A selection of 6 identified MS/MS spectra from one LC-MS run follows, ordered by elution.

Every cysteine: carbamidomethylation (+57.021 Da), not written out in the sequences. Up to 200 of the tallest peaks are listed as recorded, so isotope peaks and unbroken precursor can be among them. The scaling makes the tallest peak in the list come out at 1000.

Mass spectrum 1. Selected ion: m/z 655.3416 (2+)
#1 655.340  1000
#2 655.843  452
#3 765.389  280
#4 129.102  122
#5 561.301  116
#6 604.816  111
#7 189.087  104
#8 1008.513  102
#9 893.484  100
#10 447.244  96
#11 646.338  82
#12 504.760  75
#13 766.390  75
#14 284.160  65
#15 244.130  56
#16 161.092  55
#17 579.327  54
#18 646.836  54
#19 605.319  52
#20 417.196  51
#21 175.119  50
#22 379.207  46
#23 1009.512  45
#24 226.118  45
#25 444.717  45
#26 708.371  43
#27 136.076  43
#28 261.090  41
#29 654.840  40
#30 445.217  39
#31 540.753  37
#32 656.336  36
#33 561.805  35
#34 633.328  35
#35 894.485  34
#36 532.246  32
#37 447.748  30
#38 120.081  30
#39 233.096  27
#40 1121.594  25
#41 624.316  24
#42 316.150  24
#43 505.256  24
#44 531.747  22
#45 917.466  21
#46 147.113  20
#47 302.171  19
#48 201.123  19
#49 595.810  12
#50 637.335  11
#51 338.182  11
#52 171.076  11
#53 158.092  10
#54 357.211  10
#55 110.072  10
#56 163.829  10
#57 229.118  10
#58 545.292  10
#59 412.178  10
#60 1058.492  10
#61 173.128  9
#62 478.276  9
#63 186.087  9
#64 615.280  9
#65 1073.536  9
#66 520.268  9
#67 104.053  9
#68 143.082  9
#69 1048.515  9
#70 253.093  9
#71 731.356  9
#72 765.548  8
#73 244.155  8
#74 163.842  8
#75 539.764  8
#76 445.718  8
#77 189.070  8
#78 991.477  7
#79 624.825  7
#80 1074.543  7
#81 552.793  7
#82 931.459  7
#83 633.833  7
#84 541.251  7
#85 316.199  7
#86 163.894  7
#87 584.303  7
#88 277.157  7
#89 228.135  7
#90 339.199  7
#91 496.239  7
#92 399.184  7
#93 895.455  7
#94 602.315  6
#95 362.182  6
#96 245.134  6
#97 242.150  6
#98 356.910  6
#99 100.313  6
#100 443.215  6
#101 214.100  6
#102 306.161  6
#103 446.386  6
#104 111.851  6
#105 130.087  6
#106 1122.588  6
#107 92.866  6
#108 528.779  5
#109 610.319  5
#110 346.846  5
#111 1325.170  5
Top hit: TSLDKGETVGFR (confident)
Error: +1.0 ppm
Peaks accounted for:
ion	m/z
immonium F	120.081
y1-NH3	158.092
a2	161.092
b2-H2O	171.076
SL-CO internal	173.128
y1	175.119
b2	189.087
SL internal	201.123
LD internal	229.118
DK internal	244.130
DK internal M+1	245.134
b3-H2O	284.160
b3	302.171
SLD internal	316.150
LDK internal	357.211
y3-NH3	362.182
y3	379.207
b4-H2O	399.184
b4	417.196
y8²⁺	447.244
y8²⁺ M+1	447.748
y4	478.276
y9²⁺	504.760
b5	545.292
y10-NH3²⁺	552.793
y10²⁺	561.301
y10²⁺ M+1	561.805
y5	579.327
b6-H2O	584.303
y11-H2O²⁺	595.810
b6	602.315
y11²⁺	604.816
y11²⁺ M+1	605.319
precursor-H2O²⁺	646.338
precursor-H2O²⁺ M+1	646.836
precursor²⁺	655.340
precursor²⁺ M+1	655.843
y6	708.371
b7	731.356
y7	765.389
y7 M+1	766.390
y8	893.484
y8 M+1	894.485
y9-NH3	991.477
y9	1008.513
y9 M+1	1009.512
y10	1121.594
y10 M+1	1122.588

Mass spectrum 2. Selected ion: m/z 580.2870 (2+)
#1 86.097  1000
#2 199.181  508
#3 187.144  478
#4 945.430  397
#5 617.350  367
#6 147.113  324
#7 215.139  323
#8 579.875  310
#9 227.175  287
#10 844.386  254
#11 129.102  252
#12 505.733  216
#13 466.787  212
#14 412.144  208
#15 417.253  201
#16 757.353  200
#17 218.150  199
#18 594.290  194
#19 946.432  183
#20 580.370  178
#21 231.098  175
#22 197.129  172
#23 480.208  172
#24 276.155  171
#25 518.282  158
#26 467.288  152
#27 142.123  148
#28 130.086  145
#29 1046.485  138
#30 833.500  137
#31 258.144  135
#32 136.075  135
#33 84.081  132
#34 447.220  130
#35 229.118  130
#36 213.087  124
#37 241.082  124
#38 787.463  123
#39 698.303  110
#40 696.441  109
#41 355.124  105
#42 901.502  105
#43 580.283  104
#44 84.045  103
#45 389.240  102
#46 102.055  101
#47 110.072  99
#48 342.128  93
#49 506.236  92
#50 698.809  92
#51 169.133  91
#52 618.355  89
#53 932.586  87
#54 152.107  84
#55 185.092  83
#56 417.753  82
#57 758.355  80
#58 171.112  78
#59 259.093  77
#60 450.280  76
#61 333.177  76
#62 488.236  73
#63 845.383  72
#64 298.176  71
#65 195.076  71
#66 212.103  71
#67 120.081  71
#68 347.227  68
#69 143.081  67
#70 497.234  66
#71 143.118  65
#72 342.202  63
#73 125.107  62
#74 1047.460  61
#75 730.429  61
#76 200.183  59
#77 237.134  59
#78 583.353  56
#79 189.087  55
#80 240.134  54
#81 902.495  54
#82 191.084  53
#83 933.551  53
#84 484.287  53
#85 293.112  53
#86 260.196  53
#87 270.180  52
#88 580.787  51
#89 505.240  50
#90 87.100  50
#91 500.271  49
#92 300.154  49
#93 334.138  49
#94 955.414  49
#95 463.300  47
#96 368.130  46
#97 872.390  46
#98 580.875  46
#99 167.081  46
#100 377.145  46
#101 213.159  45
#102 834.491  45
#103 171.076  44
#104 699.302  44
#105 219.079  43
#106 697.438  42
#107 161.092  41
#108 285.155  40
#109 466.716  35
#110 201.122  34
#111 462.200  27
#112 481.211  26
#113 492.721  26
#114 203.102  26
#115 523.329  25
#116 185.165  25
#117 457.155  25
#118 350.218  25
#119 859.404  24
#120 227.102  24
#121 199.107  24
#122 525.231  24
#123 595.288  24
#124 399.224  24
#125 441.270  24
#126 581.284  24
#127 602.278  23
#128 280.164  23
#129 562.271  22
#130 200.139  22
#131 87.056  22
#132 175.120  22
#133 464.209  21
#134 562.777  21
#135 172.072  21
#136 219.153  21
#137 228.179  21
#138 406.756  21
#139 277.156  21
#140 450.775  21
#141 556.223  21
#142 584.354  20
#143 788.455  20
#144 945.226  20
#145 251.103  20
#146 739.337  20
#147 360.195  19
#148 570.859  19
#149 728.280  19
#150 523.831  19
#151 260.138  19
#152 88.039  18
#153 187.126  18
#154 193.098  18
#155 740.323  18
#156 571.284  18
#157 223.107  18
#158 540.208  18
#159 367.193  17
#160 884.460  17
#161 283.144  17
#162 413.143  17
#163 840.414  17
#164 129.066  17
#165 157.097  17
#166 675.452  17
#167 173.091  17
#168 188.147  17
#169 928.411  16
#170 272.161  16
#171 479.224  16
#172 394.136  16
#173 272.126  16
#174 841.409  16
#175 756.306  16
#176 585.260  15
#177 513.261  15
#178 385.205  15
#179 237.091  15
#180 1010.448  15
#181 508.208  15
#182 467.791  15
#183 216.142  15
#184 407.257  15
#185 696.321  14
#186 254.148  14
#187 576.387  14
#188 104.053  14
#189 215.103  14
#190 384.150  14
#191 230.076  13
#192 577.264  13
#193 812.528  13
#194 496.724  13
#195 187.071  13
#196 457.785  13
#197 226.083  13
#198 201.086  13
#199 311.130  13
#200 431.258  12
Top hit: LTTSYFNDAK (confident)
Error: +3.2 ppm
Peaks accounted for:
ion	m/z
immonium K-NH3	84.081
immonium L/I	86.097
immonium N	87.056
immonium L/I M+1	87.100
immonium D	88.039
immonium F	120.081
y1-H2O	129.102
y1-NH3	130.086
immonium Y	136.075
y1	147.113
a2	187.144
a2 M+1	188.147
b2-H2O	197.129
y2-H2O	200.139
y2-NH3	201.122
b2	215.139
b2 M+1	216.142
y2	218.150
y2 M+1	219.153
b3-H2O	298.176
y3	333.177
FND internal	377.145
b4-H2O	385.205
y4	447.220
y8-H2O²⁺	464.209
YFND internal	540.208
precursor-H2O²⁺	571.284
y5-NH3	577.264
precursor²⁺	580.283
precursor²⁺ M+1	580.787
precursor²⁺ M+2	581.284
y5	594.290
y5 M+1	595.288
y6-H2O	739.337
y6-NH3	740.323
y6	757.353
y6 M+1	758.355
y7	844.386
y7 M+1	845.383
y8-NH3	928.411
y8	945.430
y8 M+1	946.432
y9	1046.485
Probably co-isolated: LIVHLVHSLK, charge 2, m/z 579.87; its peaks: b2 227.175, y2 260.196, y3 347.227, b4 463.300, y4 484.287, b5 576.387, y5 583.353, b6 675.452, y6 696.441, y7 833.500

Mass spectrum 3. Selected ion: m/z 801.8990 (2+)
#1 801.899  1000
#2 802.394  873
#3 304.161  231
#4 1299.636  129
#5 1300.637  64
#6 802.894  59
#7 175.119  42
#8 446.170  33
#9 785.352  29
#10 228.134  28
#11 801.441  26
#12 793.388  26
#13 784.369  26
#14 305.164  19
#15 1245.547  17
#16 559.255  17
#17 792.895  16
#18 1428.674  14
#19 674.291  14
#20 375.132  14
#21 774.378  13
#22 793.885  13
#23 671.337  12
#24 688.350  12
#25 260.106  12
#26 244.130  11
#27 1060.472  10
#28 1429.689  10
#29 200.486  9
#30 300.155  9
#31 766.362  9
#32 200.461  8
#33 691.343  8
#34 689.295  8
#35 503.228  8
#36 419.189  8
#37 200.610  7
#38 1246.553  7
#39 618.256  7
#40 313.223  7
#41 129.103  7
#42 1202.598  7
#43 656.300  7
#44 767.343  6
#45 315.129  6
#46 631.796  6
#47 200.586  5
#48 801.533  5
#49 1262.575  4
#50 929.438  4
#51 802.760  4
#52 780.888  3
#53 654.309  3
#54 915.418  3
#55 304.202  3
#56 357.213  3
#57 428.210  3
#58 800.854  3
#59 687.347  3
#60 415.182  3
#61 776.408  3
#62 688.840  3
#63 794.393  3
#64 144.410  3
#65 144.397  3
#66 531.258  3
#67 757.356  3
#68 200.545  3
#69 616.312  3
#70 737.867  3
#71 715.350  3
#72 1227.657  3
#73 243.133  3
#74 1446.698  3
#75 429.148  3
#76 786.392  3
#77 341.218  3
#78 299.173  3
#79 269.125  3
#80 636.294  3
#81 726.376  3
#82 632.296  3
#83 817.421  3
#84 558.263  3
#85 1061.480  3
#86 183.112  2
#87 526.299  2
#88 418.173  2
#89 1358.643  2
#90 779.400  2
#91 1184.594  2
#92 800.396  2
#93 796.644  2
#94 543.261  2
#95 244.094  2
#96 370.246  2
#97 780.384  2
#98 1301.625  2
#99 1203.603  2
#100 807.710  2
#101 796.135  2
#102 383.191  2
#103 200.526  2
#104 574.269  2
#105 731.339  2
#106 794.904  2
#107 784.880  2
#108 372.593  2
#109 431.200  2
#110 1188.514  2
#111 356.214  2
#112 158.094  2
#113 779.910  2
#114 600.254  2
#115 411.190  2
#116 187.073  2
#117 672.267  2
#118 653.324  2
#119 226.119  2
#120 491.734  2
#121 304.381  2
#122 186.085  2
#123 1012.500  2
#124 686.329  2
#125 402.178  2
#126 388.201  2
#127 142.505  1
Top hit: AGVLGQMEELRDER (confident)
Error: +0.2 ppm
Peaks accounted for:
ion	m/z
y1-NH3	158.094
y1	175.119
GQ internal	186.085
b3	228.134
EL internal	243.133
QM internal	260.106
LGQ internal	299.173
y2	304.161
y2 M+1	305.164
a4	313.223
b4	341.218
y3	419.189
GQME internal	446.170
b6	526.299
y4-NH3	558.263
y10²⁺	631.796
y10²⁺ M+1	632.296
y5-NH3	671.337
y12²⁺	737.867
precursor-H2O²⁺	792.895
precursor-NH3²⁺	793.388
precursor-NH3²⁺ M+1	793.885
precursor-NH3²⁺ M+2	794.393
precursor²⁺	801.899
precursor²⁺ M+1	802.394
precursor²⁺ M+2	802.894
y6	817.421
b9	915.418
y7-NH3	929.438
y8-NH3	1060.472
y8-NH3 M+1	1061.480
b11	1184.594
y9-NH3	1188.514
y10-NH3	1245.547
y10-NH3 M+1	1246.553
y10	1262.575
b12	1299.636
b12 M+1	1300.637
y11-NH3	1358.643
b13	1428.674
b13 M+1	1429.689

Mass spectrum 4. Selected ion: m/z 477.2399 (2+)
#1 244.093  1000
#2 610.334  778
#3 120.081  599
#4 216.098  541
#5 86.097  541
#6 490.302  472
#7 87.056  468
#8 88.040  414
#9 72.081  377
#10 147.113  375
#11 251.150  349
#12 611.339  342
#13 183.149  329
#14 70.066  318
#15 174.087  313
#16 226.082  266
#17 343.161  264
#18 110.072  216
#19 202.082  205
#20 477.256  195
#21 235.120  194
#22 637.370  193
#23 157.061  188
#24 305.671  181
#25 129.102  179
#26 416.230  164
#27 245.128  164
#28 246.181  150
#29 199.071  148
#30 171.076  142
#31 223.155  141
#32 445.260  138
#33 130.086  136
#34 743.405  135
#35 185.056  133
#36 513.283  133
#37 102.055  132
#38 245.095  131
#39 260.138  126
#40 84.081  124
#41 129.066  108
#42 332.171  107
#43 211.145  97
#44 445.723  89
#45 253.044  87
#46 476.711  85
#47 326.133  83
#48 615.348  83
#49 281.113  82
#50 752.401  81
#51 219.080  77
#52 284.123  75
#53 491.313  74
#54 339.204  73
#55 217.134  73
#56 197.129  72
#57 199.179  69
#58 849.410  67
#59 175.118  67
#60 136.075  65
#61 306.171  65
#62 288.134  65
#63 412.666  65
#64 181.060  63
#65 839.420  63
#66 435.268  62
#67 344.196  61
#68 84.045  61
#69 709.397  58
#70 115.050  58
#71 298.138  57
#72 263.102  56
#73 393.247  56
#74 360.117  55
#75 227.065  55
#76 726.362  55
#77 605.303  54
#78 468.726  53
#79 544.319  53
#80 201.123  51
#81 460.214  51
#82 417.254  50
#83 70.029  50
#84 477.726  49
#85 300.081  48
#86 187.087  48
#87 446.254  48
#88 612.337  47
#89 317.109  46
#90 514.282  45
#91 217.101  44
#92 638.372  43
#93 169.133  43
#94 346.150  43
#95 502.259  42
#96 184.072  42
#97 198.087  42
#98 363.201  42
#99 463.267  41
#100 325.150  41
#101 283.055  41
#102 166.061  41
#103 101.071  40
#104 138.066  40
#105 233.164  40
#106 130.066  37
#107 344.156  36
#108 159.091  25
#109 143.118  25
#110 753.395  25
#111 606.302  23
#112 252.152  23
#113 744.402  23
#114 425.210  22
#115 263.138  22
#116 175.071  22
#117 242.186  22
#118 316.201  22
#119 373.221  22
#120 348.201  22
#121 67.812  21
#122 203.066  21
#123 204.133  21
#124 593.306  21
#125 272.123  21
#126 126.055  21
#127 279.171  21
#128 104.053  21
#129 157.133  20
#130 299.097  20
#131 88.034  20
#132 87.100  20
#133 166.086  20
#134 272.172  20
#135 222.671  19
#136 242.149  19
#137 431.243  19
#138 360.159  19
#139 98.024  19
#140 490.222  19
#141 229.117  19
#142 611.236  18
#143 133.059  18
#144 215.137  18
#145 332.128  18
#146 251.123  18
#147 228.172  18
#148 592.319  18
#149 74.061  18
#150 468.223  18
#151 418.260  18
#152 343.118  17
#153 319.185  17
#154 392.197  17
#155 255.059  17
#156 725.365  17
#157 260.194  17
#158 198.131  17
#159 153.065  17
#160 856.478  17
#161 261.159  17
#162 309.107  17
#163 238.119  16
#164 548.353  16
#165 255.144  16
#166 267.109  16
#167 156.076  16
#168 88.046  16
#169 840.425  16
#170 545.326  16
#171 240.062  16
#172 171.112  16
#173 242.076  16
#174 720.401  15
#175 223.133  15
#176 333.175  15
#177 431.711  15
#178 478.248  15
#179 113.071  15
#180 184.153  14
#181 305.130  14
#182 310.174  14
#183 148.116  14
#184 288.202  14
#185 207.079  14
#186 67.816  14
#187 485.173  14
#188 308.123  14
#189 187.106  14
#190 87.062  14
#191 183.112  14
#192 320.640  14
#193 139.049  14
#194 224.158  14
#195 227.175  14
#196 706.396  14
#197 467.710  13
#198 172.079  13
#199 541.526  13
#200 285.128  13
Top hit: NSDFPFVK (confident)
Error: -0.2 ppm
Peaks accounted for:
ion	m/z
immonium P	70.066
immonium V	72.081
immonium K-NH3	84.081
a1	87.056
immonium D	88.040
immonium F	120.081
y1-H2O	129.102
y1-NH3	130.086
y1	147.113
y1 M+1	148.116
a2	174.087
b2-H2O	184.072
b2-NH3	185.056
b2	202.082
y2-H2O	228.172
y2	246.181
b3-H2O	299.097
b3-NH3	300.081
b3	317.109
y5²⁺	319.185
PFV internal	344.196
FPF internal	392.197
y3	393.247
precursor-NH3²⁺	468.726
y4	490.302
y5	637.370
y5 M+1	638.372
y6	752.401

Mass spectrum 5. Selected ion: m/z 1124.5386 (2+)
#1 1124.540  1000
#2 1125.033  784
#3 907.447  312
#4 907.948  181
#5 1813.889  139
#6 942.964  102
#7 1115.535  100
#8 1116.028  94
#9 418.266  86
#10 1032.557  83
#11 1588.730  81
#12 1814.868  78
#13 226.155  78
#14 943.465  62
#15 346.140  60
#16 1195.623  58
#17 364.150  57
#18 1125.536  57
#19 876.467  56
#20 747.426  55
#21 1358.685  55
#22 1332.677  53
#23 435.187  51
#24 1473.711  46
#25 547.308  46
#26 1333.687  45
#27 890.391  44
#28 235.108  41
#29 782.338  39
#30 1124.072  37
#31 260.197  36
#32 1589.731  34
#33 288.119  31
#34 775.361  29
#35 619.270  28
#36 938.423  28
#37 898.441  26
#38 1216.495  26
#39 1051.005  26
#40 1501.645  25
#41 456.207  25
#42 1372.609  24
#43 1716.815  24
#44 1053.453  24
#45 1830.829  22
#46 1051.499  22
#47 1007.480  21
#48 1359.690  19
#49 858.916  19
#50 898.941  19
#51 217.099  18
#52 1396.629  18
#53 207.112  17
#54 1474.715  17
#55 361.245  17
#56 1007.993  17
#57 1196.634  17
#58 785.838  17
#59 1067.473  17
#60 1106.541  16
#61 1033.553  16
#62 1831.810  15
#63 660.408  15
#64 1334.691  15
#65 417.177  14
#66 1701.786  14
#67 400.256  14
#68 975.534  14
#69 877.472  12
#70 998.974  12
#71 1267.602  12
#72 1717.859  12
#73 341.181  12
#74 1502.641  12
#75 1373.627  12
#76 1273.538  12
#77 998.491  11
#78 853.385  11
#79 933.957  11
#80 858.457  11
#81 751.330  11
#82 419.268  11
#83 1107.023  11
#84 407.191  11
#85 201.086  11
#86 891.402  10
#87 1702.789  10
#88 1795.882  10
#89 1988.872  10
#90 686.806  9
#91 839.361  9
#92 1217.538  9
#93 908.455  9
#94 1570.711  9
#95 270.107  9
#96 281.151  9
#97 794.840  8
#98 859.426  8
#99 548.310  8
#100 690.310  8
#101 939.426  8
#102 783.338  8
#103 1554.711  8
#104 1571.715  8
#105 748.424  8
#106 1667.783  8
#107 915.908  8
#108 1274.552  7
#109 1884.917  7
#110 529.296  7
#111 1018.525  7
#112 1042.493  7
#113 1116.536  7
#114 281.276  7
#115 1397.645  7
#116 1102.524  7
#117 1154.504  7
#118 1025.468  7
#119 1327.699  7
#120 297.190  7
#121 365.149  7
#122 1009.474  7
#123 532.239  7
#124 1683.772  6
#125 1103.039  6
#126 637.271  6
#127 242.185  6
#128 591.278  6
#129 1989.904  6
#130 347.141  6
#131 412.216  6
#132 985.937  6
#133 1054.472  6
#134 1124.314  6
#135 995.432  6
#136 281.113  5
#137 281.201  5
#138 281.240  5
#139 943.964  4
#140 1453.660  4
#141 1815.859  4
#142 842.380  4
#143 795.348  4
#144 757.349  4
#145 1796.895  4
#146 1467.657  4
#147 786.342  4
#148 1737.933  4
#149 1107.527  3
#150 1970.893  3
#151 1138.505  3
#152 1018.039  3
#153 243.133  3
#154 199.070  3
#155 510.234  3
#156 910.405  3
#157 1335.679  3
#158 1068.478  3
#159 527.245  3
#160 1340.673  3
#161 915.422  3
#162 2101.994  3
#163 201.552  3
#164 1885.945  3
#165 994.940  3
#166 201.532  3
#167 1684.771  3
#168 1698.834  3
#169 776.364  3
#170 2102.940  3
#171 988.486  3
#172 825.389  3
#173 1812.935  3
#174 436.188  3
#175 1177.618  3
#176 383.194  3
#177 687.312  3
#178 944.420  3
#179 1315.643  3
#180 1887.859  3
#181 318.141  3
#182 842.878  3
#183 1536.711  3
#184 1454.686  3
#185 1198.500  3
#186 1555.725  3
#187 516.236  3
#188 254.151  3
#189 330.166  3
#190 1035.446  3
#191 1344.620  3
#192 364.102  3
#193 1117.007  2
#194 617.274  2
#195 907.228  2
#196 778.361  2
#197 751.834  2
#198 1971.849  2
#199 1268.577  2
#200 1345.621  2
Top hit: FSEAPKDDYYGVESLEGTLK (confident)
Error: +1.9 ppm
Peaks accounted for:
ion	m/z
EA internal	201.086
a2	207.112
b2-H2O	217.099
PK internal	226.155
b2	235.108
y2-H2O	242.185
LE internal	243.133
y2	260.197
SEA-H2O internal	270.107
SEA internal	288.119
APK internal	297.190
ESL internal	330.166
PKD internal	341.181
b3-H2O	346.140
b3-H2O M+1	347.141
y3	361.245
b3	364.150
y4-H2O	400.256
a4	407.191
APKD internal	412.216
b4-H2O	417.177
y4	418.266
y4 M+1	419.268
b4	435.187
b4 M+1	436.188
PKDD internal	456.207
y5-H2O	529.296
b5	532.239
y5	547.308
y5 M+1	548.310
PKDDY internal	619.270
b11²⁺	637.271
b12²⁺	686.806
b12²⁺ M+1	687.312
y7	747.426
y7 M+1	748.424
b13²⁺	751.330
b13²⁺ M+1	751.834
b7-H2O	757.349
b7	775.361
b7 M+1	776.364
PKDDYY internal	782.338
PKDDYY internal M+1	783.338
b14-H2O²⁺	785.838
b14-H2O²⁺ M+1	786.342
b14²⁺	794.840
b14²⁺ M+1	795.348
b15-H2O²⁺	842.380
b15-H2O²⁺ M+1	842.878
y8-H2O	858.457
y15²⁺	858.916
y8	876.467
y8 M+1	877.472
b8	890.391
b8 M+1	891.402
y16-H2O²⁺	898.441
y16-H2O²⁺ M+1	898.941
y16²⁺	907.447
y16²⁺ M+1	907.948
y16²⁺ M+2	908.455
b16²⁺	915.908
y17-H2O²⁺	933.957
y17²⁺	942.964
y17²⁺ M+1	943.465
y17²⁺ M+2	943.964
b17²⁺	944.420
y9	975.534
b18-H2O²⁺	985.937
b18²⁺	994.940
y18-H2O²⁺	998.491
y18-NH3²⁺	998.974
y18²⁺	1007.480
y10	1032.557
y10 M+1	1033.553
b9-H2O	1035.446
y19²⁺	1051.005
y19²⁺ M+1	1051.499
b9	1053.453
precursor-H2O²⁺	1115.535
precursor-H2O²⁺ M+1	1116.028
precursor-H2O²⁺ M+2	1116.536
precursor²⁺	1124.540
precursor²⁺ M+1	1125.033
precursor²⁺ M+2	1125.536
y11-H2O	1177.618
y11	1195.623
y11 M+1	1196.634
b10-H2O	1198.500
b11	1273.538
b11 M+1	1274.552
y12-H2O	1340.673
y12	1358.685
y12 M+1	1359.690
b12	1372.609
y13	1473.711
y13 M+1	1474.715
b13	1501.645
b13 M+1	1502.641
y14-H2O	1570.711
y14-H2O M+1	1571.715
y14	1588.730
y14 M+1	1589.731
y15-H2O	1698.834
y15	1716.815
y16-H2O	1795.882
y16-H2O M+1	1796.895
y16	1813.889
y17	1884.917
b18-NH3	1971.849
b18	1988.872

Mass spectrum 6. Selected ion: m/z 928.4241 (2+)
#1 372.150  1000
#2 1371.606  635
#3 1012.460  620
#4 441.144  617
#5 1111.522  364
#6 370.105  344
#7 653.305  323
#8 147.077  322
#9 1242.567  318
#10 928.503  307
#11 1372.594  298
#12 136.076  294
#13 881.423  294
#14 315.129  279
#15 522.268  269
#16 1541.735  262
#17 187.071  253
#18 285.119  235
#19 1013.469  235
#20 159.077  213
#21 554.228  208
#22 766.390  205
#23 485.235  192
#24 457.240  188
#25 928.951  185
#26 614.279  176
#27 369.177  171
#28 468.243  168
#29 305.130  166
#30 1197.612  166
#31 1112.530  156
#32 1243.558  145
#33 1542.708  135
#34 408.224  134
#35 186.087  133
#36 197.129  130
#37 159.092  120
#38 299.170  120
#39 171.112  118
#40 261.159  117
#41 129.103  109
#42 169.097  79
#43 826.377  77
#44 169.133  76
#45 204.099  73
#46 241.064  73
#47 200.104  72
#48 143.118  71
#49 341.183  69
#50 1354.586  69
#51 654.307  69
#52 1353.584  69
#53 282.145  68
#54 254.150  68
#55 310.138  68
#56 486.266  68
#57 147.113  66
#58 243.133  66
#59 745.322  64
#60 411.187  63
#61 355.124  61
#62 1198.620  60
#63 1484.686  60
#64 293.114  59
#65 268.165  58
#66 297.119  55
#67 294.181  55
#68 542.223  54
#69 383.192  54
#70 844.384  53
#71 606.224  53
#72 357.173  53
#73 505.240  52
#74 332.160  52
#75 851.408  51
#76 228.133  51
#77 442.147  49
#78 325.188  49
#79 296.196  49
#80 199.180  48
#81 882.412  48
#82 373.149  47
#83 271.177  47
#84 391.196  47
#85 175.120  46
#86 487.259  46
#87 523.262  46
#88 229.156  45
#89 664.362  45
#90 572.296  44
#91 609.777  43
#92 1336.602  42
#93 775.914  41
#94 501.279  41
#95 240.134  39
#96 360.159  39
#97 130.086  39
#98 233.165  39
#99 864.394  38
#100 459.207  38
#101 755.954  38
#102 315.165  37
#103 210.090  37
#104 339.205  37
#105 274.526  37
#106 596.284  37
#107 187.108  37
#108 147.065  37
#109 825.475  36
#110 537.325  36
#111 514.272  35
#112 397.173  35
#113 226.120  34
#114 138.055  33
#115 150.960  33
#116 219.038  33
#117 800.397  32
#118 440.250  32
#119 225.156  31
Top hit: DAQGIEMVMDIMNNFK (confident)
Error: +1.2 ppm
Peaks accounted for:
ion	m/z
y1-H2O	129.103
y1-NH3	130.086
GI-CO internal	143.118
y1	147.113
a2	159.077
GI internal	171.112
QG internal	186.087
b2	187.071
AQ internal	200.104
IE internal	243.133
y2	294.181
b3-H2O	297.119
QGI internal	299.170
b3	315.129
b4-NH3	355.124
EMV internal	360.159
b4	372.150
y3-NH3	391.196
y3	408.224
a5	457.240
b5	485.235
y4-NH3	505.240
y4	522.268
b6	614.279
y5	653.305
y5 M+1	654.307
b7	745.322
y6	766.390
b8-H2O	826.377
b8	844.384
y7-NH3	864.394
y7	881.423
y8	1012.460
y8 M+1	1013.469
y9	1111.522
y9 M+1	1112.530
y10	1242.567
y11-H2O	1353.584
y11-NH3	1354.586
y11	1371.606
y12	1484.686
y13	1541.735

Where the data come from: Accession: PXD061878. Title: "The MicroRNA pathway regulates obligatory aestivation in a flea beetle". The sample comes from Psylliodes chrysocephalus. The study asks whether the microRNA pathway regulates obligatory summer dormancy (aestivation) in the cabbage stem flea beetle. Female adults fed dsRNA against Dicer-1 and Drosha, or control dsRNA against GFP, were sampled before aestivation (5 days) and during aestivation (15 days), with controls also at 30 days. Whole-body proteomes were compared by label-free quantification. The proteins underwent trypsin digestion. Instrument: Q Exactive (fragmentation by HCD).